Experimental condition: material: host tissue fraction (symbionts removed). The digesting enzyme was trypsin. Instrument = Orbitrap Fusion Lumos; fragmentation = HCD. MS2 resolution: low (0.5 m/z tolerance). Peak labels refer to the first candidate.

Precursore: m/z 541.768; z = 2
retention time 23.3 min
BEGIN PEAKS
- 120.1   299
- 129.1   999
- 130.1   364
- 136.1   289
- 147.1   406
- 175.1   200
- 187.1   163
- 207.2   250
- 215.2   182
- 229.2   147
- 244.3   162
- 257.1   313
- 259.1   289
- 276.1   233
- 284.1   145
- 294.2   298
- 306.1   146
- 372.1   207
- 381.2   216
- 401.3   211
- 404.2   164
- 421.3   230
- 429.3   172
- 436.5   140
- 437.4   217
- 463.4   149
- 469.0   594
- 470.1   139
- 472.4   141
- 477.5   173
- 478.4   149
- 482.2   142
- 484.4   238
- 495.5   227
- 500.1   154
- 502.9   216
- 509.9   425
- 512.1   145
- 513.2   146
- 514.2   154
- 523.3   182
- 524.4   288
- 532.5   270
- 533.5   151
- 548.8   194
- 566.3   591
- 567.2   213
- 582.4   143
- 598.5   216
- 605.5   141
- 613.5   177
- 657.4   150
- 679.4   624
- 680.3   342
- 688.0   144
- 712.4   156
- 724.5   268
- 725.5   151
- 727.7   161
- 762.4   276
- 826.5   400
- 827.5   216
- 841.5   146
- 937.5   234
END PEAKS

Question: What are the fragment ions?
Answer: 147.1 y1, 294.2 y2, 381.2 y3, 566.3 y5, 679.4 y6, 826.5 y7, 129.1 b2, 257.1 b3, 404.2 b4, 937.5 y8-NH3, 229.2 a3, 120.1 imm F, 567.2 y5 M+1, 680.3 y6 M+1, 827.5 y7 M+1

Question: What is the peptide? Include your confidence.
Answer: {"GAQM[Oxidation]LANSFK": 0.99}

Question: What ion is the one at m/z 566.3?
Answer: Identity of m/z 566.3: y5 - the last 5 residues (ANSFK), charge 1+.

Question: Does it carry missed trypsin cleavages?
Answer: No missed cleavages.